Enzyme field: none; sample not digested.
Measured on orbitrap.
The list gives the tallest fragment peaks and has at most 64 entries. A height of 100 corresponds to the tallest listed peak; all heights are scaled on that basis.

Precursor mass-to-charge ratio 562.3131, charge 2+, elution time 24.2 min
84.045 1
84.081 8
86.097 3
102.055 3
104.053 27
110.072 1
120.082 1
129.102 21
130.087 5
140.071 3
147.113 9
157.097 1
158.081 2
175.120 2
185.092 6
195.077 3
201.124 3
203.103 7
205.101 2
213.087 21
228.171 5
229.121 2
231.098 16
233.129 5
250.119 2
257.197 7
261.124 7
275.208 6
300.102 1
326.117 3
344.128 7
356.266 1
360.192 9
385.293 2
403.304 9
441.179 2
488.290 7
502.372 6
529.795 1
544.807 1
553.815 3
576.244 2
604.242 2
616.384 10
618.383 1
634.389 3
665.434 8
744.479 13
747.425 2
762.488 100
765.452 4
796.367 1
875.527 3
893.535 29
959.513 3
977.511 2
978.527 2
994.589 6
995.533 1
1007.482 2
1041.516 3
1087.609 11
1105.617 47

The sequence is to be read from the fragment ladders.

Taking the precursor at m/z 562.3131 with its charge of 2+, we get a neutral mass of 1122.612 Da.

We read the y series from the C-terminus, starting from water plus a proton (19.018):
y1 147.113: +128.095 = K
y2 275.208: +128.095 = K
y3 403.304: +128.096 = K
y4 502.372: +99.068 = V
y5 665.434: +163.062 = Y
y6 762.488: +97.054 = P
y7 893.535: +131.047 = M
Spacing between the final y ion and MH+: 230.08 = a mass that would fit E + T

b ladder (N-terminus first), start = proton (1.007):
b2 231.098: +230.091 = a mass that would fit E + T, or M + V
b? 977.511: +746.413 = a gap that this step does not resolve
MH+ minus water minus the last b ion: 128.10 = K

What the steps support is [230.091 Da]MPYVKKK; they leave the rest open.

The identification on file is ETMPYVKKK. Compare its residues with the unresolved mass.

230.091: ET, 230.090 by calculation
Whole peptide: calculated 1122.611 Da, measured 1122.612.

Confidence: high, 99%
Peak assignments: {"immonium E-H2O": 84.05, "immonium K-NH3": 84.08, "a1": 102.06, "immonium M": 104.05, "y1-H2O": 129.10, "y1-NH3": 130.09, "y1": 147.11, "a2": 203.10, "b2-H2O": 213.09, "int(VK)": 228.17, "b2": 231.10, "int(PY-CO)": 233.13, "y2-H2O": 257.20, "int(PY)": 261.12, "y2": 275.21, "b3-H2O": 344.13, "int(VKK)": 356.27, "int(PYV)": 360.19, "y3-H2O": 385.29, "y3": 403.30, "b4-H2O": 441.18, "int(PYVK)": 488.29, "y4": 502.37, "b5-H2O": 604.24, "int(PYVKK)": 616.38, "y5": 665.43, "y6": 762.49, "y7": 893.54, "b8": 977.51}